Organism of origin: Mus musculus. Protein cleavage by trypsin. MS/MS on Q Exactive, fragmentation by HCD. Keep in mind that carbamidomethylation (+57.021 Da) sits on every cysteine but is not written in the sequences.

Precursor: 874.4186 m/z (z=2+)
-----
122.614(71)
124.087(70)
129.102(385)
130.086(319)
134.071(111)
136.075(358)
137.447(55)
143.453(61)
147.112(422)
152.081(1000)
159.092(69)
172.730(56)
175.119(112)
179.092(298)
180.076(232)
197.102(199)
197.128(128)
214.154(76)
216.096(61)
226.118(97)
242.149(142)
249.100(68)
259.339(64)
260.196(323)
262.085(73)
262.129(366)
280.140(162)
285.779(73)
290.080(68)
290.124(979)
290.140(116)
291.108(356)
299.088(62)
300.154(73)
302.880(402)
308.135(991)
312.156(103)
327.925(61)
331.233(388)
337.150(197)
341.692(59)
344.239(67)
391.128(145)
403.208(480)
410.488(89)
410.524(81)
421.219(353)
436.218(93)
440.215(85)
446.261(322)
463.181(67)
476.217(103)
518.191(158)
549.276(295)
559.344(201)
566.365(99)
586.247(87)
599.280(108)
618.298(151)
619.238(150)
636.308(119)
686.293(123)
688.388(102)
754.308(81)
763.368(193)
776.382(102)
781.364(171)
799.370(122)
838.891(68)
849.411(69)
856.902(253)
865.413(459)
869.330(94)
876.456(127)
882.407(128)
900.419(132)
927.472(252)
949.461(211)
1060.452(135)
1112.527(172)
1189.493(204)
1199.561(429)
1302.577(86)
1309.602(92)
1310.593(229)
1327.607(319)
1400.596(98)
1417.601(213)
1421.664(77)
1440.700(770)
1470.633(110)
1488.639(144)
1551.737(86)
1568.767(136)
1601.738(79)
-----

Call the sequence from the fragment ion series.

For precursor m/z 874.4186 and charge 2+: neutral mass 1746.823 Da.

y ladder as read from the C-terminus, with water plus a proton (19.018) as the base:
y1 147.112: +128.094 = K
y2 260.196: +113.084 = L/I
y3 331.233: +71.037 = A
y4 446.261: +115.028 = D
y5 559.344: +113.083 = L/I
y6 688.388: +129.044 = E
y8 949.461: +261.073 = tentatively C(+57.02) + T, or M(+15.99) + N, order unknown
y9 1112.527: +163.066 = Y
y10 1199.561: +87.034 = S
y11 1327.607: +128.046 = Q
y12 1440.700: +113.093 = L/I
y13 1568.767: +128.067 = Q
Step from the last y ion to MH+: 179.06 = H with the terminal +42.01

b ladder, starting at 1.007 for a proton, read from the N-terminus:
b1 180.076: +179.069 = H with the terminal +42.01
b2 308.135: +128.059 = Q
b3 421.219: +113.084 = L/I
b4 549.276: +128.057 = Q
b5 636.308: +87.032 = S
b6 799.370: +163.062 = Y
b7 900.419: +101.049 = T
b8 1060.452: +160.033 = C(+57.02)
b9 1189.493: +129.041 = E
b10 1302.577: +113.084 = L/I
b11 1417.601: +115.024 = D
b12 1488.639: +71.038 = A
Final b -> MH+ less water: 241.18 = tentatively K + L/I, order unknown

The assignment is [Acetyl]-HQIQSYTCEIDALK, and calculation gives its mass as 1746.825 Da. These steps cannot tell L from I.

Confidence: highly likely
Ion assignments: 129.102: y1-H2O | 130.086: y1-NH3 | 136.075: immonium Y | 147.112: y1 | 152.081: a1 | 180.076: b1 | 214.154: int QI-CO | 216.096: int QS | 242.149: int QI | 260.196: y2 | 262.085: int TC | 280.140: a2 | 290.080: int CE | 290.124: b2-H2O | 291.108: b2-NH3 | 300.154: int IDA | 308.135: b2 | 331.233: y3 | 391.128: int TCE | 403.208: b3-H2O | 421.219: b3 | 446.261: y4 | 518.191: int CEID | 549.276: b4 | 559.344: y5 | 586.247: b9-H2O++ | 618.298: b5-H2O | 636.308: b5 | 688.388: y6 | 781.364: b6-H2O | 799.370: b6 | 865.413: precursor-H2O++ | 882.407: b7-H2O | 900.419: b7 | 949.461: y8 | 1060.452: b8 | 1112.527: y9 | 1189.493: b9 | 1199.561: y10 | 1302.577: b10 | 1309.602: y11-H2O | 1310.593: y11-NH3 | 1327.607: y11 | 1417.601: b11 | 1440.700: y12 | 1470.633: b12-H2O | 1488.639: b12 | 1551.737: y13-NH3 | 1568.767: y13